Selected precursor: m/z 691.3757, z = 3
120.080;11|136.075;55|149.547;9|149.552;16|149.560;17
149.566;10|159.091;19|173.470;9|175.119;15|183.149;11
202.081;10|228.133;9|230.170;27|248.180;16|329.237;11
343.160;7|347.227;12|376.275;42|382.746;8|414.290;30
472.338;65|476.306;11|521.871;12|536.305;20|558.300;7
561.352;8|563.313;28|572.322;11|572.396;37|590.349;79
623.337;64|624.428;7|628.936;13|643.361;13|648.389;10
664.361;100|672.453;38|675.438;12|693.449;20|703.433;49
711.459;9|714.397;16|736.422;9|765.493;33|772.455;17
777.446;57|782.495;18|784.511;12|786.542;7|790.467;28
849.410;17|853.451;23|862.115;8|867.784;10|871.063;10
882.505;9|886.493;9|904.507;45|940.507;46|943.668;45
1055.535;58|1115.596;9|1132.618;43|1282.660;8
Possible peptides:
1. [+229.1629]-VFNISNLDYITSSTLR 99%
Precursor error: -4.8 ppm | Explained intensity: 50% | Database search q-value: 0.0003 | Source protein: Putative cell wall protein (CTHT_0063570, G0SEF6)
Peaks accounted for:
120.080;11 = immonium F|136.075;55 = immonium Y|149.547;9 = none|149.552;16 = none|149.560;17 = none
149.566;10 = none|159.091;19 = none|173.470;9 = none|175.119;15 = y1|183.149;11 = none
202.081;10 = internal SN|228.133;9 = internal NI|230.170;27 = tag ion|248.180;16 = none|329.237;11 = b1
343.160;7 = internal NLD|347.227;12 = none|376.275;42 = none|382.746;8 = none|414.290;30 = none
472.338;65 = none|476.306;11 = b2|521.871;12 = none|536.305;20 = none|558.300;7 = none
561.352;8 = none|563.313;28 = y5|572.322;11 = none|572.396;37 = none|590.349;79 = b3
623.337;64 = none|624.428;7 = none|628.936;13 = none|643.361;13 = none|648.389;10 = none
664.361;100 = y6|672.453;38 = none|675.438;12 = a4|693.449;20 = none|703.433;49 = b4
711.459;9 = none|714.397;16 = none|736.422;9 = none|765.493;33 = none|772.455;17 = b5-H2O
777.446;57 = y7|782.495;18 = none|784.511;12 = none|786.542;7 = none|790.467;28 = b5
849.410;17 = none|853.451;23 = none|862.115;8 = none|867.784;10 = none|871.063;10 = none
882.505;9 = none|886.493;9 = b6-H2O|904.507;45 = b6|940.507;46 = y8|943.668;45 = none
1055.535;58 = y9|1115.596;9 = b8-NH3|1132.618;43 = b8|1282.660;8 = y11

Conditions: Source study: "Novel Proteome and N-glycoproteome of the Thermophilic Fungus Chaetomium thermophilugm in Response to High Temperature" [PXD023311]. Species of origin: Thermochaetoides thermophila. Sample conditions: strain: CGMCC 3.17990; material: mycelium; medium: CCM medium; time: 3 days growth; temperature: 30, 50 and 55 °C mixed in one TMT set; fraction: 8. The proteins underwent trypsin digestion. Data were collected with HCD fragmentation on Q Exactive Plus.